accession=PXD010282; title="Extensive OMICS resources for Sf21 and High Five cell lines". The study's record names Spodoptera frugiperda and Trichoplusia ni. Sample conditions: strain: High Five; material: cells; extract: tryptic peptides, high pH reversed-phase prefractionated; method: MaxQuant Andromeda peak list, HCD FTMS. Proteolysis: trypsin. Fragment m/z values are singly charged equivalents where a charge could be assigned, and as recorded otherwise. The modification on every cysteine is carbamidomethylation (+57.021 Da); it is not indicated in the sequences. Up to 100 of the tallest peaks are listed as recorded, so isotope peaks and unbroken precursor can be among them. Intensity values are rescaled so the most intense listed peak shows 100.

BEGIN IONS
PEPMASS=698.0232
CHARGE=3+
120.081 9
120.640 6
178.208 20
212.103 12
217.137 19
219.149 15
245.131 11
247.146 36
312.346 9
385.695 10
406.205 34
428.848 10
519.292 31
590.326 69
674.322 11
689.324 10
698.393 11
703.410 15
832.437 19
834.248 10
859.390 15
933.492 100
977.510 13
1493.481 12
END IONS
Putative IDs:
- VFLDPNTLSEDGTIALSGSR (0.90)
Formula: C90H146N24O33; Explained intensity: 44%; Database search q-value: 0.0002
Ions assigned: immonium F 120.08 | int(PN) 212.10 | a(2) 219.15 | b(2) 247.15 | y(4) 406.21 | y(5) 519.29 | y(6) 590.33 | y(7) 703.41